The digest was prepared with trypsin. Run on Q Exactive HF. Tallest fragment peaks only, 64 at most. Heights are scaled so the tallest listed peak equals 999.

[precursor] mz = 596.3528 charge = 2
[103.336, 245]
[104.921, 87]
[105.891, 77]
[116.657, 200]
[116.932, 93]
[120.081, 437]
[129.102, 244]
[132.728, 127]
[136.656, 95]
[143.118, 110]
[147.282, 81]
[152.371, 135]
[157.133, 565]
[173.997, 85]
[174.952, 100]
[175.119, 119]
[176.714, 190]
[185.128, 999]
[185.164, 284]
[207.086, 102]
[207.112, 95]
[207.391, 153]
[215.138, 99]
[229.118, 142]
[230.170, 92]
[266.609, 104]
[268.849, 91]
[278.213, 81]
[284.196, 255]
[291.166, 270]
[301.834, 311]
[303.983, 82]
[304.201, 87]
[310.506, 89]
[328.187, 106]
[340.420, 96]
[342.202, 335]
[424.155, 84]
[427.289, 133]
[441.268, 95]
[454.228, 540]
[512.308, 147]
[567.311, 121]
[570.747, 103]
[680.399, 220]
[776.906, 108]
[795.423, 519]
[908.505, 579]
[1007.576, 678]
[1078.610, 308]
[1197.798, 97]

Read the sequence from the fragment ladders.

The neutral mass of the precursor (m/z 596.3528, 2+) is 1190.691 Da.

With water plus a proton (19.018) as the starting point, the y ladder from the C-terminus reads:
y 291.166: +272.148 = an open gap
y 454.228: +163.062 = Y
y 567.311: +113.083 = L/I
y 680.399: +113.088 = L/I
y 795.423: +115.024 = D
y 908.505: +113.082 = L/I
y 1007.576: +99.071 = V
y 1078.610: +71.034 = A
The last y ion falls 113.09 short of MH+, which corresponds to L/I

b series, N-terminal end first, starting from the mass of a proton (1.007):
b2 185.128: +184.121 = possibly A + L/I
b3 284.196: +99.068 = V
b5 512.308: +228.112 = possibly D + L/I, or E + V, or M + P

Reading, N- to C-terminus: LAVLDLLY<272.148> (unresolved stretches are given as masses). Leu and Ile weigh the same, so both are written L.

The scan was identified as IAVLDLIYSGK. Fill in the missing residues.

- SGK: calculated 272.148, observed 272.148
Calculated mass 1190.691 Da; observed 1190.691 Da.

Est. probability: 99%
Fragment annotation:
129.102 y1-18
157.133 a2
185.128 b2
229.118 LD internal
284.196 b3
291.166 y3
328.187 VLD internal
342.202 LDL internal
441.268 VLDL internal
454.228 y4
512.308 b5
567.311 y5
680.399 y6
795.423 y7
908.505 y8
1007.576 y9
1078.610 y10